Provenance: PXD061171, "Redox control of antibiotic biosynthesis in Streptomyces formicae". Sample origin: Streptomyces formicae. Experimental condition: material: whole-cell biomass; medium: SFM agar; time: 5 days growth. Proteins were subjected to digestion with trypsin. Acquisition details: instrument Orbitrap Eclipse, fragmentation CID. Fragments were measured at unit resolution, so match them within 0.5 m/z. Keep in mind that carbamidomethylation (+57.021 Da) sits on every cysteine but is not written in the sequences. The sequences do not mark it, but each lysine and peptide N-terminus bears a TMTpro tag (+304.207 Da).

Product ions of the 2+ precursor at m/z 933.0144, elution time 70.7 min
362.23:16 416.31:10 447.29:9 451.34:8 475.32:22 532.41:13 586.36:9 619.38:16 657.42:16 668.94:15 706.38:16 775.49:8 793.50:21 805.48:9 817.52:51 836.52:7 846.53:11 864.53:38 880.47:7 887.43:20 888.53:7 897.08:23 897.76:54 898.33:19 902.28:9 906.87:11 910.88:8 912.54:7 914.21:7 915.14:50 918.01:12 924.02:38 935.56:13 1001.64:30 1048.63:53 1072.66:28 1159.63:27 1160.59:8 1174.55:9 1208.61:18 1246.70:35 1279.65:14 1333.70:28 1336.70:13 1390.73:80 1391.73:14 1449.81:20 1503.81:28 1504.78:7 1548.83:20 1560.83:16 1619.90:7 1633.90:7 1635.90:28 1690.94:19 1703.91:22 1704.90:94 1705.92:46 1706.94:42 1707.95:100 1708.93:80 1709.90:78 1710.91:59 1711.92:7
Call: GLGSSSAAICAGIVAAR
Confidence in the match: secure
Theoretical neutral mass: 1864.0161 Da; Explained intensity: 47%; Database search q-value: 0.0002; Taxon: Streptomyces formicae; Order taken from the database: none
Fragment matches: b1 = 362.23, y4 = 416.31, a2 = 447.29, b2 = 475.32, b3 = 532.41, y6 = 586.36, b4 = 619.38, y7 = 657.42, b5 = 706.38, b6-H2O = 775.49, b6 = 793.50, y8 = 817.52, a7 = 836.52, b7-H2O = 846.53, b7 = 864.53, y9-H2O = 912.54, precursor-H2O++ = 924.02, b8 = 935.56, y10 = 1001.64, b9 = 1048.63, y11 = 1072.66, y12 = 1159.63, y12 13C = 1160.59, b10 = 1208.61, y13 = 1246.70, b11 = 1279.65, y14 = 1333.70, b12 = 1336.70, y15 = 1390.73, y15 13C = 1391.73, b13 = 1449.81, y16 = 1503.81, y16 13C = 1504.78, b14 = 1548.83, b15 = 1619.90, b16 = 1690.94